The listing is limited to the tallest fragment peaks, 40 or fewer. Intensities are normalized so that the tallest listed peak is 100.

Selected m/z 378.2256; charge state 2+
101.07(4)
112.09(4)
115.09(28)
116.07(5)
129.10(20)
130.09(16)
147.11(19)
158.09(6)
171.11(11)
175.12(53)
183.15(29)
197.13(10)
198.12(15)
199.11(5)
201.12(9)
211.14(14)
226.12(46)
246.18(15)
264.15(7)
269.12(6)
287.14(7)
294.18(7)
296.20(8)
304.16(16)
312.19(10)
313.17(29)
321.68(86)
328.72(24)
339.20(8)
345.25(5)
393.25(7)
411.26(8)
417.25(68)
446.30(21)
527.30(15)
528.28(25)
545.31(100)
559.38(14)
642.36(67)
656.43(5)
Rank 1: PLQGNVK (tentative)
Annotation:
101.07(4) <imm. Q>
112.09(4) <none>
115.09(28) <none>
116.07(5) <none>
129.10(20) <y1-H2O>
130.09(16) <y1-NH3>
147.11(19) <y1>
158.09(6) <none>
171.11(11) <none>
175.12(53) <none>
183.15(29) <a2>
197.13(10) <none>
198.12(15) <none>
199.11(5) <none>
201.12(9) <none>
211.14(14) <b2>
226.12(46) <none>
246.18(15) <y2>
264.15(7) <none>
269.12(6) <none>
287.14(7) <none>
294.18(7) <none>
296.20(8) <none>
304.16(16) <none>
312.19(10) <none>
313.17(29) <none>
321.68(86) <none>
328.72(24) <none>
339.20(8) <b3>
345.25(5) <none>
393.25(7) <none>
411.26(8) <none>
417.25(68) <y4>
446.30(21) <none>
527.30(15) <none>
528.28(25) <y5-NH3>
545.31(100) <y5>
559.38(14) <none>
642.36(67) <none>
656.43(5) <none>

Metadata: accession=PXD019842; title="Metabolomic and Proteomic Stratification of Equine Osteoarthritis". Sampled organism(s): Equus caballus. The protease used was trypsin. The mass spectrometer used for acquisition was Q Exactive.